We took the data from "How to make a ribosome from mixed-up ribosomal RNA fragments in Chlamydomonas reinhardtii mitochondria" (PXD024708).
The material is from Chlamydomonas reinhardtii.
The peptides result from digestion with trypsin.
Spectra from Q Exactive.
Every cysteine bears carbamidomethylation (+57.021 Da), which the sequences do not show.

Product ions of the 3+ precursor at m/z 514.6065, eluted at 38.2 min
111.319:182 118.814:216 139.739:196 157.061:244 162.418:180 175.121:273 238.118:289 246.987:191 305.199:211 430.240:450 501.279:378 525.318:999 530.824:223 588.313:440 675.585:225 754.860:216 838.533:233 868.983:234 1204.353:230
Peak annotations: 175.12 y1, 430.24 y4, 501.28 y5, 525.32 b5, 588.31 y6
Candidate peptides:
* LRSPAPSASSSAASPR	fairly high
Calculated monoisotopic mass: 1540.7958 Da
Matched intensity: 45%
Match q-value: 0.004
Protein match: Uncharacterized protein (CHLRE_17g743597v5, A0A2K3CRX4)
Position in protein: 118-133
Organism: Chlamydomonas reinhardtii
Observed mass: 1540.798 Da
Order taken from the database: L1-A5, P6-S10, A13-P15